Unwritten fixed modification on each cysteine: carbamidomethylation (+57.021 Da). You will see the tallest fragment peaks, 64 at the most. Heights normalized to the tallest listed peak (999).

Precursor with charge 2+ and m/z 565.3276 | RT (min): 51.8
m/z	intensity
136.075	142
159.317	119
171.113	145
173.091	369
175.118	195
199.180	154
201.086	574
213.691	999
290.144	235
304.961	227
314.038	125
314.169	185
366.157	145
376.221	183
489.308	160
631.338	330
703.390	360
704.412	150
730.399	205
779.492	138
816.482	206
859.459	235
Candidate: AELIDVLTQK (secure)
Modifications: none | Chemical formula: C50H88N12O17 | Calculated mass: 1128.6390 Da | Error: +1.4 ppm | Bonds covered: 5 of 9 | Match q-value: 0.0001 | Protein match: DNA-binding protein HupB (hupB, P9WMK7) | Protein positions: 6-15 | Species: Mycobacterium tuberculosis
Peak annotations: 173.09 (a2), 201.09 (b2), 314.17 (b3), 376.22 (y3), 489.31 (y4), 703.39 (y6), 816.48 (y7)

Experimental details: The sample was prepared from Mycobacterium tuberculosis. Protein cleavage by trypsin. Acquisition was done on Q Exactive.